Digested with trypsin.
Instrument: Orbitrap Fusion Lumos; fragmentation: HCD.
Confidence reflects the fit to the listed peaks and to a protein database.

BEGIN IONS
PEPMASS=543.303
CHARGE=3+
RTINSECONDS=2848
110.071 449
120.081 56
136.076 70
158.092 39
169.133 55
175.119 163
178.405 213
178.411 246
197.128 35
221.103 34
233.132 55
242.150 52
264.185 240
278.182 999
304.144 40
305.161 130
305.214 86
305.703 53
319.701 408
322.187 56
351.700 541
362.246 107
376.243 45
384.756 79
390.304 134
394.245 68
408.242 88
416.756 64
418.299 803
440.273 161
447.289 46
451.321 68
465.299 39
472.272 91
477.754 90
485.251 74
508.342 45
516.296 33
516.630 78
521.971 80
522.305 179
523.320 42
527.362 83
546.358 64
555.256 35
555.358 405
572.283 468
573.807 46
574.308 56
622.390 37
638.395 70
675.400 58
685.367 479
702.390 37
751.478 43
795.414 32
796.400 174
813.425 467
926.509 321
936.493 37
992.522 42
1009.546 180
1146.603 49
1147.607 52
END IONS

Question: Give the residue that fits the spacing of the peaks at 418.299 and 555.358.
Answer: Peak-to-peak difference 137.059; matches histidine (H), residue mass 137.059.

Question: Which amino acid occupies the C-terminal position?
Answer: R, that is, arginine.

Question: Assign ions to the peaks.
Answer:
m/z 110.071: imm(H)
m/z 120.081: imm(F)
m/z 136.076: imm(Y)
m/z 158.092: y1-17
m/z 175.119: y1
m/z 242.150: internal-LQ
m/z 278.182: b2^2
m/z 305.161: y2-17
m/z 305.214: tag ion
m/z 322.187: y2
m/z 351.700: b3^2
m/z 390.304: a1
m/z 408.242: b4^2
m/z 418.299: b1
m/z 472.272: b5^2
m/z 485.251: y3
m/z 521.971: parent-64^3
m/z 527.362: a2
m/z 555.256: y4-17
m/z 555.358: b2
m/z 572.283: y4
m/z 638.395: b3-64
m/z 685.367: y5
m/z 702.390: b3
m/z 751.478: b4-64
m/z 795.414: y6-18
m/z 796.400: y6-17
m/z 813.425: y6
m/z 926.509: y7
m/z 1009.546: y8-64
m/z 1146.603: y9-64
m/z 1147.607: y9-64 13C

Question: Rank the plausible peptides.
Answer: (+304.21)-LHM(+15.99)LQISYFR
Probability correct: 99%

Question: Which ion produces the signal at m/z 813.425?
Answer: The identity of the m/z 813.425 peak is y6: the last 6 residues (QISYFR), charge 1+.